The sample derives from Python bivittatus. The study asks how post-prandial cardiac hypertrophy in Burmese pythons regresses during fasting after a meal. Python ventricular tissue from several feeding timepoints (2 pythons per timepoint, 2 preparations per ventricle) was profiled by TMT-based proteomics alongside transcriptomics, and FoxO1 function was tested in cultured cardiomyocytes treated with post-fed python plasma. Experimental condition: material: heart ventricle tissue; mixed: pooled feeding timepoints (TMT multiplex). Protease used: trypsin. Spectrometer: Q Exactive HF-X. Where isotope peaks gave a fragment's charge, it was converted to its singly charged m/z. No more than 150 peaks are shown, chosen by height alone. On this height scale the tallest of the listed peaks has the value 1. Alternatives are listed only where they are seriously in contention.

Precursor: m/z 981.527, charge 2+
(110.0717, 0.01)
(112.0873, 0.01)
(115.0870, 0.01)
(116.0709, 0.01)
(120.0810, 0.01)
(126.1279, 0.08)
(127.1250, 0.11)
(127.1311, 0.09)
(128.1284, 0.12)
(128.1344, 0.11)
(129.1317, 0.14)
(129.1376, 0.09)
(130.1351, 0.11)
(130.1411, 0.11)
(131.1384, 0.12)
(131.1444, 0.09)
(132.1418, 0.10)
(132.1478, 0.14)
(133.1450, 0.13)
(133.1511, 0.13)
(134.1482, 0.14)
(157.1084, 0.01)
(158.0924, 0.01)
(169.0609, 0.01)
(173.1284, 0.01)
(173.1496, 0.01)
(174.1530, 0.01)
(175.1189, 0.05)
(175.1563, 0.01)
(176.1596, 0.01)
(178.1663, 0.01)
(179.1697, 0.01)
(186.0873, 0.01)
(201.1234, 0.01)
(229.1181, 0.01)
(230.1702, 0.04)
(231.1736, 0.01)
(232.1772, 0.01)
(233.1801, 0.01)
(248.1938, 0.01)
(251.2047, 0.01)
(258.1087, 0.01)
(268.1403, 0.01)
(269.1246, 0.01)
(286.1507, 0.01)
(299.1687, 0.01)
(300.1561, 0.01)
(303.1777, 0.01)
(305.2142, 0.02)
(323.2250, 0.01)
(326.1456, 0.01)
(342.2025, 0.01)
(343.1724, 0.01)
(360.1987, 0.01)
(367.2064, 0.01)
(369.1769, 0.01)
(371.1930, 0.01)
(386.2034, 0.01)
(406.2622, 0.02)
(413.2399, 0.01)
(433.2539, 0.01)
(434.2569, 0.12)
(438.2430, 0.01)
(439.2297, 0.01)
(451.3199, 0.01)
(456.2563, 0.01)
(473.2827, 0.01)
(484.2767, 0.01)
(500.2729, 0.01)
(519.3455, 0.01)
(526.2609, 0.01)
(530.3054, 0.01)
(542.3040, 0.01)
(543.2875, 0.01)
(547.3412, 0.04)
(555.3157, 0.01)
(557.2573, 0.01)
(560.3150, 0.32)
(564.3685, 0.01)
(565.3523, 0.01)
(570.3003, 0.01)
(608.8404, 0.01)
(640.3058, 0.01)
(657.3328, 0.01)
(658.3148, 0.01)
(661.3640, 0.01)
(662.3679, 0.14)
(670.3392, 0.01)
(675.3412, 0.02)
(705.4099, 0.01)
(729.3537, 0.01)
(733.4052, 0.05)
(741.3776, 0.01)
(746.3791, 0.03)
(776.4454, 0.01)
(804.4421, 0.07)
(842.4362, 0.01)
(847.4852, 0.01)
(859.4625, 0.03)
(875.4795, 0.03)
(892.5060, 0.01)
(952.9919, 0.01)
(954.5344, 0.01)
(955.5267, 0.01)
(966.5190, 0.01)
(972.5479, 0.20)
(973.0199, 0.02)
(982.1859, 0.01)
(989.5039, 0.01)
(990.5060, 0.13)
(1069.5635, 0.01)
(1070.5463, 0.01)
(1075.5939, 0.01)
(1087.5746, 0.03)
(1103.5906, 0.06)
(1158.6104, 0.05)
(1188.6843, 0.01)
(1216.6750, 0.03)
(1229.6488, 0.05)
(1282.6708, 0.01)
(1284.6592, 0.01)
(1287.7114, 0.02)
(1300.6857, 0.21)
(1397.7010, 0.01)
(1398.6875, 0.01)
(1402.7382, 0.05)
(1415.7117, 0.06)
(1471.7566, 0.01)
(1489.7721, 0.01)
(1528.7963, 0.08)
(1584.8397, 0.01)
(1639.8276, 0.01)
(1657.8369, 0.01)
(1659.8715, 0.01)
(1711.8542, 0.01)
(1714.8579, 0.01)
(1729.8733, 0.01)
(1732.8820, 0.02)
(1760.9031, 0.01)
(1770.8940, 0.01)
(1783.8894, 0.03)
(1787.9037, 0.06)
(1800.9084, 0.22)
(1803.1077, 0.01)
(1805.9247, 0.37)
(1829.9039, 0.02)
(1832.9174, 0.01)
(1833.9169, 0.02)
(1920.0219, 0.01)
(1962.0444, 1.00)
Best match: [+304.2071]-ELDAAADLLADSLGQR
Reliability: 99%
Other contenders: nothing close
Calculated monoisotopic mass: 1961.0390 Da; Intensity explained: 84%; Cleavages seen: 15 of 15; From protein: Calpastatin (CAST, A0A9F2R6E2); Species: Python bivittatus; Precursor neutral mass: 1961.039 Da; Stretches of unproven order: none
Fragment assignments:
112.09  R-NH3 immonium
126.13  reporter
127.13  reporter
127.13  reporter
128.13  reporter
128.13  reporter
129.13  reporter
129.14  reporter
130.14  reporter
130.14  reporter
131.14  reporter
131.14  reporter
132.14  reporter
132.15  reporter
133.15  reporter
133.15  reporter
134.15  reporter
157.11  y1-H2O+
158.09  y1-NH3+
173.13  internal-SL-CO
175.12  y1+
186.09  internal-GQ
201.12  internal-SL
229.12  internal-LD
258.11  internal-DAA
286.15  y2-NH3+
299.17  internal-LGQ
300.16  internal-LDA
303.18  y2+
305.21  intact tag
342.20  internal-DLL
343.17  y3-NH3+
360.20  y3+
371.19  internal-LDAA
386.20  internal-SLGQ
406.26  a1+
413.24  internal-ADLL
434.26  b1+
456.26  y4-NH3+
473.28  y4+
519.35  a2+
542.30  y5-H2O+
543.29  y5-NH3+
547.34  b2+
560.32  y5+
657.33  y6-H2O+
658.31  y6-NH3+
662.37  b3+
675.34  y6+
705.41  a4+
729.35  y7-NH3+
733.41  b4+
746.38  y7+
776.45  a5+
804.44  b5+
842.44  y8-NH3+
847.49  a6+
859.46  y8+
875.48  b6+
954.53  y9-H2O+
955.53  y9-NH3+
972.55  y9+
973.02  precursor-NH3++
990.51  b7+
1069.56  y10-H2O+
1070.55  y10-NH3+
1075.59  a8+
1087.57  y10+
1103.59  b8+
1158.61  y11+
1188.68  a9+
1216.68  b9+
1229.65  y12+
1282.67  y13-H2O+
1287.71  b10+
1300.69  y13+
1397.70  y14-H2O+
1398.69  y14-NH3+
1402.74  b11+
1415.71  y14+
1471.76  b12-H2O+
1489.77  b12+
1528.80  y15+
1584.84  b13-H2O+
1659.87  b14+
1770.89  b15-NH3+
1962.04  precursor+